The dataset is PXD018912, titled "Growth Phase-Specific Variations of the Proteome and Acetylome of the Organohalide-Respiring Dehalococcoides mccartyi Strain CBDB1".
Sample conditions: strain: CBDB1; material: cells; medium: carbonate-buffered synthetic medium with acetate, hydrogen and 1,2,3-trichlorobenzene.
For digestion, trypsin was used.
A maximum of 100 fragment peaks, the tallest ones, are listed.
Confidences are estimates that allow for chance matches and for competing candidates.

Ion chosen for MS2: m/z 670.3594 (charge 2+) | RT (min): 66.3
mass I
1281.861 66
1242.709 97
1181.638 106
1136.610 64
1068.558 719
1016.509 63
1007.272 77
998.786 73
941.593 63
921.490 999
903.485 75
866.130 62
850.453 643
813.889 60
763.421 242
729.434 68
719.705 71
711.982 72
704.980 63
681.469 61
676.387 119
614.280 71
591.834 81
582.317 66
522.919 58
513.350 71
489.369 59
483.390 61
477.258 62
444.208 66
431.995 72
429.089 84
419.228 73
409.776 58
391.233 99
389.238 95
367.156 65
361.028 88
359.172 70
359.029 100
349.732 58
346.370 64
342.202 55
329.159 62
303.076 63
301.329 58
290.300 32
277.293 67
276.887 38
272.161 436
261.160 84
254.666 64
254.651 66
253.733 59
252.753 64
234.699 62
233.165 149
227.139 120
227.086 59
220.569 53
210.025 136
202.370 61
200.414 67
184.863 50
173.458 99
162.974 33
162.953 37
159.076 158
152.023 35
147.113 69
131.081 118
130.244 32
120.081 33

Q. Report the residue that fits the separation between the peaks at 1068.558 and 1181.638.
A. The gap equals 113.080 and corresponds to leucine or isoleucine (L/I), which has a residue mass of 113.084.

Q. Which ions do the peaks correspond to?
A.
mz,ion
120.081,Imm-F
131.081,a(2)
147.113,y(1)
159.076,b(2)
233.165,LF-CO internal
261.160,LF internal
272.161,b(3)
389.238,y(3)
391.233,a(4)
419.228,b(4)
582.317,y(11)-H2O^2+
676.387,y(6)
763.421,y(7)
850.453,y(8)
903.485,y(9)-H2O
921.490,y(9)
1068.558,y(10)
1181.638,y(11)

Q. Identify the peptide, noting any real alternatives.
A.
1) SALFASSSSILEK: high, 99%

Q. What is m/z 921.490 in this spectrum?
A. The ion at m/z 921.490 is y(9), corresponding to the last 9 residues (ASSSSILEK), charge 1+.